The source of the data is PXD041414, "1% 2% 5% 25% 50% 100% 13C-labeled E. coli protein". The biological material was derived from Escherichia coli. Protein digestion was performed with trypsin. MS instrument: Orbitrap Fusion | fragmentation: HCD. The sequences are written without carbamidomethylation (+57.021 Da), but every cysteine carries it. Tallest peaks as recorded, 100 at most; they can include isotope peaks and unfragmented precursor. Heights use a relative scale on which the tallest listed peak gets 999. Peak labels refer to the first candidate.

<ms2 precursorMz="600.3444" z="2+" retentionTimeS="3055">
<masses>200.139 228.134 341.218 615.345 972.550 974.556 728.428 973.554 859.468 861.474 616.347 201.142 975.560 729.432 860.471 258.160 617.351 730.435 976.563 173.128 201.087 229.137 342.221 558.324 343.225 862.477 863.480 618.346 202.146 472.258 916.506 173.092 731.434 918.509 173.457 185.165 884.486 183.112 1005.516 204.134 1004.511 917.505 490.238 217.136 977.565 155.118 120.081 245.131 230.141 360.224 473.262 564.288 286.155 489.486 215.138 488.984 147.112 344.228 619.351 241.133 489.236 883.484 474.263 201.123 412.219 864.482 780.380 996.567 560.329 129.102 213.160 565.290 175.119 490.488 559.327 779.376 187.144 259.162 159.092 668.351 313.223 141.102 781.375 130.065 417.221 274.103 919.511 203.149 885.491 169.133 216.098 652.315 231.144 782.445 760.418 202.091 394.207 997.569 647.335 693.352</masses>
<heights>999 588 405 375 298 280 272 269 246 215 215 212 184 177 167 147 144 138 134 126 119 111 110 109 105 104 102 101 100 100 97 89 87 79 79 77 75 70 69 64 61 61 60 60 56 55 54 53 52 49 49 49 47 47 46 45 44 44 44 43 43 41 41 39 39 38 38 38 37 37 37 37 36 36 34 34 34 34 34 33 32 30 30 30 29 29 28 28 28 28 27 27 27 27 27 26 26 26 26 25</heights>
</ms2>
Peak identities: a2 = 200.139, b2 = 228.134, b3 = 341.218, y7 = 615.345, y10 = 972.550, y10 13C2 = 974.556, y8 = 728.428, y10 13C = 973.554, y9 = 859.468, y7 13C = 616.347, a2 13C = 201.142, y10 13C3 = 975.560, y8 13C = 729.432, y9 13C = 860.471, y7 13C2 = 617.351, y8 13C2 = 730.435, b2 13C = 229.137, b3 13C = 342.221, y6 = 558.324, b4 = 472.258, y8 13C3 = 731.434, y2 = 204.134, internal LM-CO = 217.136, internal LM = 245.131, y4 = 360.224, b4 13C = 473.262, y1 = 147.112, internal PTGVG = 412.219, y1-H2O = 129.102, y6 13C = 559.327, a3 = 313.223
Matches:
1. NILMIGPTGVGK (99%)
Modified residues: none | Precursor mass error: -0.1 ppm | Matched intensity: 61% | Bond coverage: 8 of 11 | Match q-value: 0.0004 | Source protein: ATP-dependent protease ATPase subunit HslU (hslU, P0A6H6) | Precursor neutral mass: 1198.674 Da | Order not fixed by the main ion series: N1-I2, P7-T8, G9-V10